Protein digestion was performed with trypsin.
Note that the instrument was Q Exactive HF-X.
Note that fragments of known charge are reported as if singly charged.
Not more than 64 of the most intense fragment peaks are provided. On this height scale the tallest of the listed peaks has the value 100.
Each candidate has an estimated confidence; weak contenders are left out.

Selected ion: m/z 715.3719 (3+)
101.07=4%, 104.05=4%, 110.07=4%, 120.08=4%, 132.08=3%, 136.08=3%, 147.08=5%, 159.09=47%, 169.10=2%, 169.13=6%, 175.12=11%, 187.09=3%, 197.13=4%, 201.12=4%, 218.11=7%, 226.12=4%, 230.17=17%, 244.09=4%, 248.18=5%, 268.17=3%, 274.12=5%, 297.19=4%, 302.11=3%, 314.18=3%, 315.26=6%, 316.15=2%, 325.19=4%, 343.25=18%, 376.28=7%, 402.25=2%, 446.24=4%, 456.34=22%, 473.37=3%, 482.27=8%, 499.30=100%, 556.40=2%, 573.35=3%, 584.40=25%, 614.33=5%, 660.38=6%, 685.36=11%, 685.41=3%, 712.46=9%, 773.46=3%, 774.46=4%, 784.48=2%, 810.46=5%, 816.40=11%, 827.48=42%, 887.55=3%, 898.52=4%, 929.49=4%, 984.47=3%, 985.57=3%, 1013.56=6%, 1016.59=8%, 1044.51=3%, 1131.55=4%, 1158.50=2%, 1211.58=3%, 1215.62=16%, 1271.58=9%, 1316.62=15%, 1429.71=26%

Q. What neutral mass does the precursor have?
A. 2143.094 Da, from (m/z − 1.00728) × 3.

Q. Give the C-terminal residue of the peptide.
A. R, that is, arginine.

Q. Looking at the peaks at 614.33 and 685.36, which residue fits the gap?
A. With a residue mass of 71.04, alanine (A) matches the gap of 71.03.

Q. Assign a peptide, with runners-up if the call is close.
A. (tmt)-ILQQDWSDLMADPAGVR (0.99)

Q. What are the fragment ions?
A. {"175.12": "y1", "402.25": "y4", "499.30": "y5", "614.33": "y6", "685.36": "y7", "816.40": "y8", "929.49": "y9", "1044.51": "y10", "1131.55": "y11", "343.25": "b1", "456.34": "b2", "584.40": "b3", "712.46": "b4", "827.48": "b5", "1013.56": "b6", "1215.62": "b8", "314.18": "y3-NH3", "482.27": "y5-NH3", "810.46": "b5-NH3", "315.26": "a1", "556.40": "a3", "985.57": "a6", "169.10": "PA internal", "226.12": "PAG internal", "244.09": "QD internal", "274.12": "WS internal", "302.11": "DW internal", "316.15": "SDL internal", "325.19": "PAGV internal", "101.07": "immonium Q", "104.05": "immonium M", "159.09": "immonium W", "230.17": "tag ion"}